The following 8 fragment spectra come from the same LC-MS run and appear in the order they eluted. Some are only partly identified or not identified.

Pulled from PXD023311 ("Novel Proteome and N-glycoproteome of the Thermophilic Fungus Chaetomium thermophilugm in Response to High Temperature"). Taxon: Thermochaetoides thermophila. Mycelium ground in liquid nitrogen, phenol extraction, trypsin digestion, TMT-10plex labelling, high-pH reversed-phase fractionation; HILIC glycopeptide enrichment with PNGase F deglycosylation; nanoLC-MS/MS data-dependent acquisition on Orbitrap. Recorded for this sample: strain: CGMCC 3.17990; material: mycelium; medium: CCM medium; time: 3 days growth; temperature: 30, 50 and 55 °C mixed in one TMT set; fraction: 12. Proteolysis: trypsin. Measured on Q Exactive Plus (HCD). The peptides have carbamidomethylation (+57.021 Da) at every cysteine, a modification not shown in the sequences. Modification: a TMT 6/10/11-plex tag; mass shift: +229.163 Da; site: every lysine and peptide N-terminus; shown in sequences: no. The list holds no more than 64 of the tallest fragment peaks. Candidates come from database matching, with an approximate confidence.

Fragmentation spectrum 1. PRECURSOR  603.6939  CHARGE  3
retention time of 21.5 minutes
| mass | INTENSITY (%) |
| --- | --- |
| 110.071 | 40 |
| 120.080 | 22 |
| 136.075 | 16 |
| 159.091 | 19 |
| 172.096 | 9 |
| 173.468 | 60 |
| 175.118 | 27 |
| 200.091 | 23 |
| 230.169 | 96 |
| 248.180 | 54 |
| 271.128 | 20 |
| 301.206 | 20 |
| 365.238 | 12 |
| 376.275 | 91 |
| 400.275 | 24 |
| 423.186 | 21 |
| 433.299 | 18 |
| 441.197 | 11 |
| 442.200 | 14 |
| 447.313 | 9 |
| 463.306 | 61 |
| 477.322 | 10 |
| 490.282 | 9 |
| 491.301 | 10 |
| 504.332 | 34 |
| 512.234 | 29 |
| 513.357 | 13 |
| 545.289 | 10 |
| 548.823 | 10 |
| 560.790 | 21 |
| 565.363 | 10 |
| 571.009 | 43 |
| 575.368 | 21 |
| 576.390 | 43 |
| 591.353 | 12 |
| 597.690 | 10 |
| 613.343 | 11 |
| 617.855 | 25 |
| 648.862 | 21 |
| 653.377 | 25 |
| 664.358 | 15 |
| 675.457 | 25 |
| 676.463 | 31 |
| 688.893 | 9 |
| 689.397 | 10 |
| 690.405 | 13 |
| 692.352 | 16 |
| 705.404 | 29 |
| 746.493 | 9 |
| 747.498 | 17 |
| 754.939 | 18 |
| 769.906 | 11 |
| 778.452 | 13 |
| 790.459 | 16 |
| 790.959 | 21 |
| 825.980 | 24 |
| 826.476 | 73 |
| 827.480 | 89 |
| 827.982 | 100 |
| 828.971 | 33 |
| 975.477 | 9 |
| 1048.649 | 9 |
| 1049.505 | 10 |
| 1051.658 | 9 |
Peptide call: no confident match

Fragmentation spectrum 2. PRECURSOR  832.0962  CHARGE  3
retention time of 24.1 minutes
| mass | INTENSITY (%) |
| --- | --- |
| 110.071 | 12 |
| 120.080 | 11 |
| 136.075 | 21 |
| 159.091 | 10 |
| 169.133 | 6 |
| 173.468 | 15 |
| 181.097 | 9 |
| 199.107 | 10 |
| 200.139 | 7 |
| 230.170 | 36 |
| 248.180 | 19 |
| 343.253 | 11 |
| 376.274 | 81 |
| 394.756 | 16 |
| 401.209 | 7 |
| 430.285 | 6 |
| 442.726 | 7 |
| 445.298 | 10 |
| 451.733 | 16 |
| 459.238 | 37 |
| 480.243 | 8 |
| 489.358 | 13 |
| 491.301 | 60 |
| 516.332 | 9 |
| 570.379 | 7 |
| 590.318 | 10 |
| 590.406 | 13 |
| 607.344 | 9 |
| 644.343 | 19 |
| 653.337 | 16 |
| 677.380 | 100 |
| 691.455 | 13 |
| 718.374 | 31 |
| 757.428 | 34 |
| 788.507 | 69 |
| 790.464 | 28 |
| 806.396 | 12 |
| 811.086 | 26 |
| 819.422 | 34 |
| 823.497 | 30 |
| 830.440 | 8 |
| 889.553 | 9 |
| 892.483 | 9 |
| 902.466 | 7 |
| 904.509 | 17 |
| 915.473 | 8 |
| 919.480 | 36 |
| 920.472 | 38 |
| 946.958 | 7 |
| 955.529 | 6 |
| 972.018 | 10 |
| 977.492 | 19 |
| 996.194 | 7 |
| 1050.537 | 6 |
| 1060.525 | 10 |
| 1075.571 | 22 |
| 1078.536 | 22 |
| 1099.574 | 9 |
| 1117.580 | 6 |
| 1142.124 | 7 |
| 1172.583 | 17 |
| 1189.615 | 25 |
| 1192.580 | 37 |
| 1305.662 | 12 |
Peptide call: ISCQTTGTNINGNNLWDK
P(correct): 99%
Calculated mass: 2493.2688 Da; Source protein: SH3b domain-containing protein (CTHT_0004310, G0RZV2); Location: 50-67; Protein's organism: Chaetomium thermophilum; Residues whose order the peaks leave open: G12-N13
What each peak is: 159.091: immonium W | 230.170: intact tag | 343.253: b1 | 376.274: y1 | 430.285: b2 | 491.301: y2 | 590.318: b3 | 677.380: y3 | 718.374: b4 | 790.464: y4 | 819.422: b5 | 902.466: b6-H2O | 904.509: y5 | 920.472: b6 | 977.492: b7 | 1050.537: a8 | 1060.525: b8-H2O | 1075.571: y7 | 1078.536: b8 | 1172.583: y8-NH3 | 1189.615: y8 | 1192.580: b9 | 1305.662: b10

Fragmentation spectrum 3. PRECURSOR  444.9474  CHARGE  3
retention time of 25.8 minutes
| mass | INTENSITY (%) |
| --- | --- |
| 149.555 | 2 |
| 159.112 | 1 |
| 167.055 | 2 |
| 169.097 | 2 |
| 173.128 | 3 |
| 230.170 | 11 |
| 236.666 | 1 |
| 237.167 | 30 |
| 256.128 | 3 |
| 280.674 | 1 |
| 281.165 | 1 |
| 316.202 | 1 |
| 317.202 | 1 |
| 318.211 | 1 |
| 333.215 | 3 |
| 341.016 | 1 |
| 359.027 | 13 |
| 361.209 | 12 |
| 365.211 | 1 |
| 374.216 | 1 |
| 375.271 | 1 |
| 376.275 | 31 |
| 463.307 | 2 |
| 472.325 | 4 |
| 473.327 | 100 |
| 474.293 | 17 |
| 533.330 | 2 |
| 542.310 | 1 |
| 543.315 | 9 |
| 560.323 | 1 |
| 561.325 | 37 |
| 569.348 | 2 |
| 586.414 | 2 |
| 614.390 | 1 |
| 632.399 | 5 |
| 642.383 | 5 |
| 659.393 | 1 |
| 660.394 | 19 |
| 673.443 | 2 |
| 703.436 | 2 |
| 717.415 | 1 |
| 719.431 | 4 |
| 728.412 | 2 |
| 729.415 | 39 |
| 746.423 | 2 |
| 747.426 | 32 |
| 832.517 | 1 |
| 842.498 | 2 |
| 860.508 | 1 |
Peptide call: MISVSLPK
P(correct): 99%
Calculated mass: 1331.8252 Da; Source protein: Aminopeptidase (CTHT_0020550, G0S3C8); Location: 820-827; Protein's organism: Chaetomium thermophilum; Residues whose order the peaks leave open: none
What each peak is: 230.170: intact tag | 237.167: y2++ | 333.215: a1 | 361.209: b1 | 376.275: y1 | 473.327: y2 | 474.293: b2 | 533.330: a3 | 543.315: b3-H2O | 561.325: b3 | 586.414: y3 | 632.399: a4 | 642.383: b4-H2O | 660.394: b4 | 673.443: y4 | 719.431: a5 | 729.415: b5-H2O | 747.426: b5 | 832.517: a6 | 842.498: b6-H2O | 860.508: b6

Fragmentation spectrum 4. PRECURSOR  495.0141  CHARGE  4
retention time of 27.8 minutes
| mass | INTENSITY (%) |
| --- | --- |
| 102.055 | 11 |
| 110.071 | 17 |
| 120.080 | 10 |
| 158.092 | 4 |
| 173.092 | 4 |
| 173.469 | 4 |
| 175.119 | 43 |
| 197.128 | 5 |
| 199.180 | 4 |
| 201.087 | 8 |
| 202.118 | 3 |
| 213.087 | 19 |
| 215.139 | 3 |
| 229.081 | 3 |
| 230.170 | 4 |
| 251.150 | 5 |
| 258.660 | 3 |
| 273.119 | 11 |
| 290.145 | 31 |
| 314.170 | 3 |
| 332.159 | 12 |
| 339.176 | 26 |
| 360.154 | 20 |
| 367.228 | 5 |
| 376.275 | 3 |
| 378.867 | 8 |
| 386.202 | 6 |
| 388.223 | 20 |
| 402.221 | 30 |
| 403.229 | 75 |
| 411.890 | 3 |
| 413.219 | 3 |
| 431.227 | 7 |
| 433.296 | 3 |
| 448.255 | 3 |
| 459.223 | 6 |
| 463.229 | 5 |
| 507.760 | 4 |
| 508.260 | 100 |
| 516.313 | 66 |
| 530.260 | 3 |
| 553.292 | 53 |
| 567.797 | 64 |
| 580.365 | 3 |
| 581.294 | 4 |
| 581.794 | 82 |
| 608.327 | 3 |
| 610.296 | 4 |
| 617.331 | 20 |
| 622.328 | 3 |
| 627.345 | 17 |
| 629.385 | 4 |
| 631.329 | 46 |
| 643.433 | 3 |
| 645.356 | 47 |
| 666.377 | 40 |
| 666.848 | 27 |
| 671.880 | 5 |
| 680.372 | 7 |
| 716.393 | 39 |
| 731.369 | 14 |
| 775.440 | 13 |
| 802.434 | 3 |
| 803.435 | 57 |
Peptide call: HADLHPDFVAELLDR
P(correct): 99%
Calculated mass: 1976.0319 Da; Source protein: General negative regulator of transcription subunit 1 (CTHT_0042750, G0SAL9); Location: 217-231; Protein's organism: Chaetomium thermophilum; Residues whose order the peaks leave open: A2-D3, P6-D7
What each peak is: 102.055: immonium E | 110.071: immonium H | 120.080: immonium F | 158.092: y1-NH3 | 173.092: int AE-CO | 175.119: y1 | 201.087: int AE | 202.118: y3++ | 213.087: int PD | 230.170: intact tag | 251.150: int LH | 258.660: y4++ | 273.119: y2-NH3 | 290.145: y2 | 314.170: int AEL | 339.176: b7+++ | 360.154: int PDF | 367.228: b1 | 386.202: y3-NH3 | 402.221: b5++ | 403.229: y3 | 459.223: int PDFV | 463.229: int DLHP | 508.260: b7++ | 516.313: y4 | 530.260: int PDFVA | 553.292: b3 | 581.794: b8++ | 622.328: b9-H2O++ | 627.345: y5-H2O | 631.329: b9++ | 645.356: y5 | 666.377: b4 | 666.848: b10++ | 716.393: y6 | 731.369: b11++ | 775.440: a5 | 803.435: b5

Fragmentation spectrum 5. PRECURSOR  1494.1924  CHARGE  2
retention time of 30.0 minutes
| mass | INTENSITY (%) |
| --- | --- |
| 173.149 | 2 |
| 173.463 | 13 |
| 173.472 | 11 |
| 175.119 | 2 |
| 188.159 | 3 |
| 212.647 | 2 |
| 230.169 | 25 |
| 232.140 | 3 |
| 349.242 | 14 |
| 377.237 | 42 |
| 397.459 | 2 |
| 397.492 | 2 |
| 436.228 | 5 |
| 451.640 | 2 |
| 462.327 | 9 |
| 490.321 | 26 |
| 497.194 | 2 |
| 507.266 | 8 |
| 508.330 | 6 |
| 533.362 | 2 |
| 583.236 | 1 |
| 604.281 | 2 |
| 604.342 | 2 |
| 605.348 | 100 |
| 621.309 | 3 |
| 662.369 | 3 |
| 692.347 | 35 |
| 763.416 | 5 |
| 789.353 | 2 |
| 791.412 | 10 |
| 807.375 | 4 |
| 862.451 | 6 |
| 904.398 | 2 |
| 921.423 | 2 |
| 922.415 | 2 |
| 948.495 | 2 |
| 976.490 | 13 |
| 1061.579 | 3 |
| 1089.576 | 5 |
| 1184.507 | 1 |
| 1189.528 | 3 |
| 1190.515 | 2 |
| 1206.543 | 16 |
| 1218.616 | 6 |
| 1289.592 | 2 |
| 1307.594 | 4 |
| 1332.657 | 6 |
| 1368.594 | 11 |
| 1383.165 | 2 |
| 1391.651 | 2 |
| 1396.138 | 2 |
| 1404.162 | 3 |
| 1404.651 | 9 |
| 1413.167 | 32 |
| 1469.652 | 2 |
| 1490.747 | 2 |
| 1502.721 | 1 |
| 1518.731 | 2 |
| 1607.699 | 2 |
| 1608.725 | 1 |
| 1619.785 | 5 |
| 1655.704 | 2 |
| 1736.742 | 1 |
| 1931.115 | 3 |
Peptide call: no confident match

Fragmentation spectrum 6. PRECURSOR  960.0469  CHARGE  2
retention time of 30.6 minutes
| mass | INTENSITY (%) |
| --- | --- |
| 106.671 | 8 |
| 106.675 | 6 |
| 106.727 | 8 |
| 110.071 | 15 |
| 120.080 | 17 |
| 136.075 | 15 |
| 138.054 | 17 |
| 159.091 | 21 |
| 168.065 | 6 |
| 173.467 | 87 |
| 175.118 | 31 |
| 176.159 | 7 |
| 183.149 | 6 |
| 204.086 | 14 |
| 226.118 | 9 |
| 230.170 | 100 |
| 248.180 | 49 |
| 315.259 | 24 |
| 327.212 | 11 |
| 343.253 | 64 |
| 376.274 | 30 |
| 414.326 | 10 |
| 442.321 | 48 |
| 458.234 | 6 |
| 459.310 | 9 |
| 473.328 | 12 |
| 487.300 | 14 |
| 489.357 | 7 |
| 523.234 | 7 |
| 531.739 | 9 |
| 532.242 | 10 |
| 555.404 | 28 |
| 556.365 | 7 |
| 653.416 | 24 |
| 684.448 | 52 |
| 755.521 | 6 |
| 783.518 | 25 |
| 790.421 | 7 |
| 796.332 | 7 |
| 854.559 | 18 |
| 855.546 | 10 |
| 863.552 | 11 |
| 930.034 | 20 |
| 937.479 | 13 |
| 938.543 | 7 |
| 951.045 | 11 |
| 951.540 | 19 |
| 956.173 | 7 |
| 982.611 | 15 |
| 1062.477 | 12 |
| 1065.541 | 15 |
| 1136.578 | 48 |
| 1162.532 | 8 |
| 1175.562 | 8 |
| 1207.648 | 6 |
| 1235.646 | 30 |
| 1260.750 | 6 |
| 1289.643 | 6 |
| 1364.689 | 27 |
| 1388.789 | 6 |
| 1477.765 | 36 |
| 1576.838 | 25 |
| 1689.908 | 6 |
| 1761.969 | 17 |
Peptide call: unknown

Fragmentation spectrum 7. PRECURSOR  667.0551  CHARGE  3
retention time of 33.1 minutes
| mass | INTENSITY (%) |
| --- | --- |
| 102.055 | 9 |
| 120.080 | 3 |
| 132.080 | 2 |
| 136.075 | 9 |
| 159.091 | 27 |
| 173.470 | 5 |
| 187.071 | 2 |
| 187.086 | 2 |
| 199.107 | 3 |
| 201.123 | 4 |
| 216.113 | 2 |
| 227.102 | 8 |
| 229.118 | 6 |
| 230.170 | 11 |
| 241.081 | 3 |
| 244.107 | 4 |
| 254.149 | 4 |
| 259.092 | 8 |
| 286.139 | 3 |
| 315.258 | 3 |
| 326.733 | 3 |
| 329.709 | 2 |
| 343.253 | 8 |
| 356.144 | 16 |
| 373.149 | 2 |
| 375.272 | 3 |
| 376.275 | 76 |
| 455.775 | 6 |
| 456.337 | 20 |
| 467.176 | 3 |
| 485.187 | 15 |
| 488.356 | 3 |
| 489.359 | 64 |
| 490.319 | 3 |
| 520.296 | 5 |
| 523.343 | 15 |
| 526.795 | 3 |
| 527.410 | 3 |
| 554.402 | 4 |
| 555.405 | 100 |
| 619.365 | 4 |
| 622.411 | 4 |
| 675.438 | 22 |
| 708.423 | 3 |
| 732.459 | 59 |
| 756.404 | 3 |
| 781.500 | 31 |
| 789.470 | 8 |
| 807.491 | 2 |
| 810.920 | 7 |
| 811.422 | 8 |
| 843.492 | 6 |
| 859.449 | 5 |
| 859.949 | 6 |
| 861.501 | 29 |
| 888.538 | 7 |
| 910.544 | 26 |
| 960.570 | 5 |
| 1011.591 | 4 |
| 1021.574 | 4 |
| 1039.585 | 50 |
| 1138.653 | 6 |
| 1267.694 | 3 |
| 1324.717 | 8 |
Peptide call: IIVPEEEVEGWIK
P(correct): 99%
Calculated mass: 1998.1443 Da; Source protein: Mitochondrial import inner membrane translocase subunit TIM54 (CTHT_0034980, G0S6N2); Location: 361-373; Protein's organism: Chaetomium thermophilum; Residues whose order the peaks leave open: P4-E5
What each peak is: 102.055: immonium E | 159.091: immonium W | 187.071: int EG | 199.107: int PE-CO | 201.123: int EV-CO | 216.113: int GW-CO | 227.102: int PE | 229.118: int EV | 230.170: intact tag | 241.081: int EE-H2O | 244.107: int GW | 259.092: int EE | 286.139: int VEG | 315.258: a1 | 329.709: y3-NH3++ | 343.253: b1 | 356.144: int PEE | 373.149: int EGW | 376.275: y1 | 456.337: b2 | 485.187: int PEEE | 489.359: y2 | 527.410: a3 | 555.405: b3 | 675.438: y3 | 732.459: y4 | 781.500: b5 | 843.492: y5-H2O | 861.501: y5 | 910.544: b6 | 960.570: y6 | 1011.591: a7 | 1021.574: b7-H2O | 1039.585: b7 | 1138.653: b8 | 1267.694: b9 | 1324.717: b10

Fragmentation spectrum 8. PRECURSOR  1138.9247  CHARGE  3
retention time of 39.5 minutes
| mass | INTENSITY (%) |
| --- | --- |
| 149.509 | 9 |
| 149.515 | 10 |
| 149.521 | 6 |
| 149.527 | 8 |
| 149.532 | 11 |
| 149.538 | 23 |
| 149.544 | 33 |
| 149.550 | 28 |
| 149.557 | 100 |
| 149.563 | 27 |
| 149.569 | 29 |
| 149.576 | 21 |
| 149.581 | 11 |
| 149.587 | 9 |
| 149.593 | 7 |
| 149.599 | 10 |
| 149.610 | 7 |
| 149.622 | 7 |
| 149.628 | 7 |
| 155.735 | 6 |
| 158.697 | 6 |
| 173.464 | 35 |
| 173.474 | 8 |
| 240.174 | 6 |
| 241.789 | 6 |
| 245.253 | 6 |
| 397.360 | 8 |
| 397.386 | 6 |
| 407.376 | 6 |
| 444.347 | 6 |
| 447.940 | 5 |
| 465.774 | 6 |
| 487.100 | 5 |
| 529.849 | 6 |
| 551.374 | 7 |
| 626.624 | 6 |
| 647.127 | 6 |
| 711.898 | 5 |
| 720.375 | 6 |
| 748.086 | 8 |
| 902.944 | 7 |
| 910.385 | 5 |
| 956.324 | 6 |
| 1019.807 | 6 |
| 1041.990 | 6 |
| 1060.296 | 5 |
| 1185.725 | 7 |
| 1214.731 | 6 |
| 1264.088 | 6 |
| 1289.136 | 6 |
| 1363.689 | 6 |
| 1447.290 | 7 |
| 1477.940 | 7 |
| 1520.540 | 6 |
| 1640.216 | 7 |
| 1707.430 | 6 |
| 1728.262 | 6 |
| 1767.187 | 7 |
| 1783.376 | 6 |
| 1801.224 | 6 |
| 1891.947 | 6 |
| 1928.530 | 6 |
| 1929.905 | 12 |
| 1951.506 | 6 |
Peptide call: unidentified